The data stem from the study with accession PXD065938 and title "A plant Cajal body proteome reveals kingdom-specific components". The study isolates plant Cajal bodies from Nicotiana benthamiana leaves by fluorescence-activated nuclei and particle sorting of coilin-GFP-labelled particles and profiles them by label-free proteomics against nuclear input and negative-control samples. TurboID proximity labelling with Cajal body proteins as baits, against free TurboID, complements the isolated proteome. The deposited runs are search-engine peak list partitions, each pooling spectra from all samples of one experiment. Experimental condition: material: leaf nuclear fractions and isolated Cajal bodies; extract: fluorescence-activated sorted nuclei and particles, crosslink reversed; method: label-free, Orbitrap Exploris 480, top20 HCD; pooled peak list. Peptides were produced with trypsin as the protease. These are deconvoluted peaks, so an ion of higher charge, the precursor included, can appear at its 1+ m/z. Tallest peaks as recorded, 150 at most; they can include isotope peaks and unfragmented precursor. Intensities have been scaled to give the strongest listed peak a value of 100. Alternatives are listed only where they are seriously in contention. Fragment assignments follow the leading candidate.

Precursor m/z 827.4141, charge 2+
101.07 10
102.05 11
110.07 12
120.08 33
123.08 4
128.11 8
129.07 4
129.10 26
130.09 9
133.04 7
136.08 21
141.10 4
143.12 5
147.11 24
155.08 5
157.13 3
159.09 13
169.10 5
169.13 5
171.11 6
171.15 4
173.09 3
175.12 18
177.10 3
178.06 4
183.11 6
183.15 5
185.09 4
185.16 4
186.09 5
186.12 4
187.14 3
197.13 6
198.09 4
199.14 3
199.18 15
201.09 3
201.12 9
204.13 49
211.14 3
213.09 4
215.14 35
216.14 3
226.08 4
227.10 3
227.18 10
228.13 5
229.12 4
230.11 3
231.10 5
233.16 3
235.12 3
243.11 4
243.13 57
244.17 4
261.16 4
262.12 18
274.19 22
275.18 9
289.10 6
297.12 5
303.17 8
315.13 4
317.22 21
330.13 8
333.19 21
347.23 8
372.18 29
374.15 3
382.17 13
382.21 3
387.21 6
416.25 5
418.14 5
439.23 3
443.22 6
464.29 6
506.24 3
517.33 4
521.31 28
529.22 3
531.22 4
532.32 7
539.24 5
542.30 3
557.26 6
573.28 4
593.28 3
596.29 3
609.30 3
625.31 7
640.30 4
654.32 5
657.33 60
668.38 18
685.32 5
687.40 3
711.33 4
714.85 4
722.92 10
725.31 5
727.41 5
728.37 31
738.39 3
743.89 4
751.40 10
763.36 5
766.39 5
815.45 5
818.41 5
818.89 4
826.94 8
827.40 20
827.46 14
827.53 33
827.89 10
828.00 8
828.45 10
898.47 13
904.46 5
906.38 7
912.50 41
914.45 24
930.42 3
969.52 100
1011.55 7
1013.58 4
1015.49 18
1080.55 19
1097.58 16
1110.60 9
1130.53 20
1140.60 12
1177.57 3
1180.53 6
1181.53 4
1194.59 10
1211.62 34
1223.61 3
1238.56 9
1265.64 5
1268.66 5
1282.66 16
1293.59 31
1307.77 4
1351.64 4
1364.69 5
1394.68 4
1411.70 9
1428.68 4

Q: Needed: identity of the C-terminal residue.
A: Lysine, symbol K.

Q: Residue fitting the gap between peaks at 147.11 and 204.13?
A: Difference 57.02, in line with glycine (G) (residue mass 57.02).

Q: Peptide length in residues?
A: 15 amino acid residues.

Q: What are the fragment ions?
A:
147.11 y(1)+
204.13 y(2)+
317.22 y(3)+
464.29 y(4)+
521.31 y(5)+
668.38 y(6)+
815.45 y(7)+
912.50 y(8)+
969.52 y(9)+
1097.58 y(10)+
1211.62 y(11)+
1282.66 y(12)+
1411.70 y(13)+
243.13 b(2)+
372.18 b(3)+
443.22 b(4)+
557.26 b(5)+
685.32 b(6)+
129.10 y(1)-H2O+
130.09 y(1)-NH3+
186.12 y(2)-H2O+
1080.55 y(10)-NH3+
1194.59 y(11)-NH3+
1265.64 y(12)-NH3+
1394.68 y(13)-NH3+
539.24 b(5)-H2O+
725.31 b(7)-NH3+
215.14 a(2)+
818.41 precursor-H2O++
143.12 internal-IG-CO
155.08 internal-GP
171.11 internal-IG
173.09 internal-EA-CO
186.09 internal-AN
201.09 internal-EA
233.16 internal-FI-CO
243.11 internal-NQ
261.16 internal-FI
297.12 internal-EAN-H2O
315.13 internal-EAN
330.13 internal-EEA
596.29 internal-PFFGF
101.07 Imm-Q
102.05 Imm-E
120.08 Imm-F
216.14 a(2)+ 13C

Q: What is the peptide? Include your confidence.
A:
1. LEEANQGPFFGFIGK (high)

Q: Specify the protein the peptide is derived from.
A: Uncharacterized protein DDB_G0284459-like (LOC104237461, A0A1U7XSQ2, Nicotiana sylvestris), residues 111 to 125 (not unique: other genes encoding it, 2).

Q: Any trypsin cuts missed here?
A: Zero.